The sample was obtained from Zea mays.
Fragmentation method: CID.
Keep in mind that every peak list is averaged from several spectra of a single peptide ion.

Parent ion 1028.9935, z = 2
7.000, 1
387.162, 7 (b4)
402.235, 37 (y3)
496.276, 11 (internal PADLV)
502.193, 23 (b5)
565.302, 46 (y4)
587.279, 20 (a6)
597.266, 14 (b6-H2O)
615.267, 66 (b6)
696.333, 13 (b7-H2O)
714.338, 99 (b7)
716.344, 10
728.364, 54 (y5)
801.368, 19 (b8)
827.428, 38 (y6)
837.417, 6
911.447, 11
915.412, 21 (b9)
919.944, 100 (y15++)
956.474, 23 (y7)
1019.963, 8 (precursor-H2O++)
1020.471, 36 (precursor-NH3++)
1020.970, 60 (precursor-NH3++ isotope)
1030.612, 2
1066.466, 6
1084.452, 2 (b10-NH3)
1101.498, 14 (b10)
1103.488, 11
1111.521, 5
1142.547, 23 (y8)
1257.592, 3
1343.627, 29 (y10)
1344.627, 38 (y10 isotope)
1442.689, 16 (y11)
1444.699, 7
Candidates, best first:
1. MSPADLVSNWEVYYLNR, probability 99%
PTMs: none; Chemical formula: C93H137N23O28S; Calculated mass: 2055.9724 Da; Cleavages seen: 12 of 16